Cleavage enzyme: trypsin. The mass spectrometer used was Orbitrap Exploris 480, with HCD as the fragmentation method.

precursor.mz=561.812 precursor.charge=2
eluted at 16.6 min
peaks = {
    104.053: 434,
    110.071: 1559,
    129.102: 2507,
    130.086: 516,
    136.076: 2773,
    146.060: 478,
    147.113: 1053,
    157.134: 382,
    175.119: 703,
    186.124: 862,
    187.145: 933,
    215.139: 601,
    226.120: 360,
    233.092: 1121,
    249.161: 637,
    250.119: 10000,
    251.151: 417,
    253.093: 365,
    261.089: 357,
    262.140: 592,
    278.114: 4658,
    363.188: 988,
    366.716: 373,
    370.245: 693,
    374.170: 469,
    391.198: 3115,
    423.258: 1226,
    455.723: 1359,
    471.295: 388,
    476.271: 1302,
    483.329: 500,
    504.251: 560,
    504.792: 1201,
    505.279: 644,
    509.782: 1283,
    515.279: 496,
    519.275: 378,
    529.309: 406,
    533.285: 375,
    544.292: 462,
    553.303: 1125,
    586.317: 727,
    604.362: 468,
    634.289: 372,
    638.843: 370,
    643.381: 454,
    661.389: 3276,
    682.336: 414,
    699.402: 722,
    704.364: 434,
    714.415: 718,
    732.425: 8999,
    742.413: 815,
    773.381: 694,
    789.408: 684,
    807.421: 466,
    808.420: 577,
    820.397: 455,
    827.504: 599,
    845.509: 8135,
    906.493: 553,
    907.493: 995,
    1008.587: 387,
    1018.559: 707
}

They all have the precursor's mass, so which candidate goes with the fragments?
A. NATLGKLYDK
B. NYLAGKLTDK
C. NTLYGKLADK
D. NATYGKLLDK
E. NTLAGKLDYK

B. b and y ions matched to peaks: 4 for A, 13 for B, 4 for C, 4 for D and 3 for E.

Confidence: 99%
Peak assignments:
mz,ion
147.113,y1
262.140,y2
363.188,y3
476.271,y4
604.362,y5
661.389,y6
732.425,y7
366.716,y7++
845.509,y8
423.258,y8++
504.792,y9++
278.114,b2
391.198,b3
129.102,y1-H2O
130.086,y1-NH3
643.381,y6-H2O
714.415,y7-H2O
827.504,y8-H2O
261.089,b2-NH3
374.170,b3-NH3
250.119,a2
553.303,prec-NH3++
186.124,GK internal
187.145,LT-CO internal
215.139,LT internal
370.245,LAGK internal
136.076,Y immonium